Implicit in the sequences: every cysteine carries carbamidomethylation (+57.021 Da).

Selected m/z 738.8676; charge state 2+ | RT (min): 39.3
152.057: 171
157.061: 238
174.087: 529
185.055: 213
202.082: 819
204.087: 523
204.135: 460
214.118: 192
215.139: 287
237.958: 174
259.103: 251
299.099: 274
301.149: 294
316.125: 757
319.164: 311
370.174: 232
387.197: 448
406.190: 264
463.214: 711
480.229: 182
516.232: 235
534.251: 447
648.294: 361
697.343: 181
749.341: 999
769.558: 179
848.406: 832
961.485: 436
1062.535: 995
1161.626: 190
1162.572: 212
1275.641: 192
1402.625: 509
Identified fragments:
204.135	y2 +GK
319.164	y3 +N(+0.98)
406.190	y4 +S
463.214	y5 +G
534.251	y6 +A
648.294	y7 +N
749.341	y8 +T
848.406	y9 +V
961.485	y10 +L
1062.535	y11 +T
1161.626	y12 +V
1275.641	y14 +GG
202.082	b2 +NS
259.103	b3 +G
316.125	b4 +G
516.232	b6 +VT
301.149	y3-18
185.055	b2-17
299.099	b4-17
174.087	a2
214.118	int(GGV)
215.139	int(TL)
ID: NSGGVTLVTNAGSN(+0.98)GK - high
Mods: deamidation on N14 | Elemental formula: C59H101N19O25 | Calculated monoisotopic mass: 1475.7216 Da | Error: -0.6 ppm | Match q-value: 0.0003 | Protein: Sulfur/thiosulfate oxidation protein SoxB (soxB, Q1LHT7) | Observed mass: 1475.721 Da

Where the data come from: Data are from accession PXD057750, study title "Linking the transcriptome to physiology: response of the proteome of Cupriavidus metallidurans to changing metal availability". Sample origin: Cupriavidus metallidurans CH34. Sample details: medium: Tris-buffered mineral salt medium with sodium gluconate. Cleavage enzyme: trypsin. Fragment spectra were generated by HCD and measured on Orbitrap Exploris 480.